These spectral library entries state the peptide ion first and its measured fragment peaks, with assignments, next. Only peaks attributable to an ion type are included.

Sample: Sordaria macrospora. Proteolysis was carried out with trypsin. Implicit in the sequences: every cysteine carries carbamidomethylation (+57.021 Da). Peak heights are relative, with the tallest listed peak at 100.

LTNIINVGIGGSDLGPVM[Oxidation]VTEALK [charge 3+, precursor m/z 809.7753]
{197.1283, 9} = b2-H2O
{200.1391, 6} = int. NI-CO
{215.1391, 6} = b2
{228.1343, 8} = int. NI
{260.1962, 5} = y2
{271.1400, 5} = int. NVG
{311.1715, 11} = b3-H2O
{317.1093, 12} = int. GGSD
{329.1815, 25} = b3
{331.2339, 7} = y3
{341.2177, 5} = int. NII
{344.1631, 6} = int. PVM[Oxidation]
{384.2235, 6} = int. INVG
{414.2706, 16} = a4
{442.2654, 26} = b4
{555.3447, 8} = b5
{561.3253, 15} = y5
{652.3605, 5} = b6-NH3
{660.3922, 13} = y6
{743.4325, 11} = y7-CH4SO
{751.4276, 8} = b7-NH3
{768.4602, 18} = b7
{807.4269, 34} = y7
{825.4785, 12} = b8
{906.4887, 7} = y8
{939.5557, 40} = y9-CH4SO
{996.5691, 34} = y10-CH4SO
{1003.5513, 100} = y9
{1060.5751, 99} = y10
{1173.6407, 13} = y11
{1489.7467, 6} = y15
Estimated probability: 0.99

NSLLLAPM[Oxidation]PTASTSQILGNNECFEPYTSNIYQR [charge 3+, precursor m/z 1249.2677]
{287.1717, 2} = a3
{297.1559, 4} = b3-H2O
{303.1759, 4} = y2
{314.2073, 3} = int. SLL
{315.1669, 15} = b3
{411.2266, 2} = b4-NH3
{428.2488, 11} = b4
{466.2415, 16} = y3
{514.2345, 2} = int. PM[Oxidation]PTA
{523.3230, 2} = b5-H2O
{524.3099, 2} = b5-NH3
{541.3356, 5} = b5
{579.3236, 3} = y4
{594.3611, 3} = b6-H2O
{595.3438, 6} = b6-NH3
{612.3741, 7} = b6
{693.3716, 5} = y5
{780.4022, 10} = y6
{881.4514, 17} = y7
{1044.5088, 3} = y8
{1124.5446, 3} = y9-NH3
{1141.5651, 100} = y9
{1270.6107, 12} = y10
{1417.6731, 13} = y11
{1559.7037, 3} = y12-H2O
{1577.7019, 13} = y12
{1706.7185, 5} = y13
{1820.7666, 2} = y14
{1974.8015, 2} = y16-NH3
{1991.8678, 13} = y16
Estimated probability: 0.99

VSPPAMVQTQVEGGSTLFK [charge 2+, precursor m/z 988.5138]
{147.1128, 25} = y1
{266.1498, 46} = b3-H2O
{294.1807, 43} = y2
{300.1372, 11} = int. PAM
{353.1819, 11} = int. SPPA
{397.1884, 35} = int. PPAM
{407.2678, 13} = y3
{496.2593, 45} = int. PPAMV
{508.3131, 11} = y4
{583.2922, 38} = b6
{624.3131, 32} = int. PPAMVQ
{652.3599, 11} = y6
{682.3571, 16} = b7
{709.3871, 53} = y7
{838.4266, 51} = y8
{895.4560, 100} = y17^2
{937.5013, 36} = y9
{1065.5519, 24} = y10
{1138.5704, 12} = b11
{1166.6013, 86} = y11
{1277.6545, 22} = y12-NH3
{1294.6589, 57} = y12
{1393.7317, 48} = y13
{1394.7347, 63} = y13+i
{1524.7612, 12} = y14
{1692.8474, 14} = y16
{1772.8948, 72} = y17-NH3
Estimated probability: 0.99